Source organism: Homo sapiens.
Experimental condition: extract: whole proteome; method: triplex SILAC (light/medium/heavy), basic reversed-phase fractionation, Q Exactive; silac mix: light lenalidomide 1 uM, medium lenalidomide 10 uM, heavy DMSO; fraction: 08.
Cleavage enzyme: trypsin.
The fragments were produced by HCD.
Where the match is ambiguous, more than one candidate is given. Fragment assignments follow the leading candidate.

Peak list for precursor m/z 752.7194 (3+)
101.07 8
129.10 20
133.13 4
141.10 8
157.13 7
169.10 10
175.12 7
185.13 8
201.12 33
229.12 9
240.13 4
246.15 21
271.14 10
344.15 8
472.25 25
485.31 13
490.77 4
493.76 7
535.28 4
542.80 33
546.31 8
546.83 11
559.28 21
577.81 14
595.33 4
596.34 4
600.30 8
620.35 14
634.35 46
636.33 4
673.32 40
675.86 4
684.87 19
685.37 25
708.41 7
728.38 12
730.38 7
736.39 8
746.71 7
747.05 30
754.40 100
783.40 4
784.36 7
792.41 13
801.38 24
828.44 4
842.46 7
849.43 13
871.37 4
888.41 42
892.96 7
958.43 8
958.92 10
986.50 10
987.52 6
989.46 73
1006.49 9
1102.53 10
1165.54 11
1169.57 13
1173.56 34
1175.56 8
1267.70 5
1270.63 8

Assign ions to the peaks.
175.12: y1; 246.15: y2; 472.25: y4; 559.28: y5; 673.32: y6; 801.38: y7; 888.41: y8; 989.46: y9; 1102.53: y10; 1270.63: y12; 828.44: y15^2; 229.12: b2; 344.15: b3; 986.50: b8; 493.76: b8^2; 577.81: b10^2; 1267.70: b11; 634.35: b11^2; 684.87: b12^2; 728.38: b13^2; 792.41: b14^2; 849.43: b15^2; 892.96: b16^2; 271.14: y5-18^2; 784.36: y7-17; 871.37: y8-17; 675.86: b12-18^2; 783.40: b14-18^2; 201.12: a2; 746.71: parent-18^3; 747.05: parent-17^3; 141.10: int(PA-28); 157.13: int(AI-28); 169.10: int(PA); 185.13: int(AI); 101.07: imm Q; 685.37: b12^2 iso1

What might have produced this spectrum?
DLDEKKKEPAITSQNSPEAR (prob. 0.99)

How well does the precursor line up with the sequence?
The calculated value is m/z 752.7204, and the resulting error is -1.3 ppm.

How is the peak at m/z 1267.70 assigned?
The signal at m/z 1267.70 corresponds to b11, namely the first 11 residues (DLDEKKKEPAI), charge 1+.

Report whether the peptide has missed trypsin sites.
3 (after K5, K6 and K7).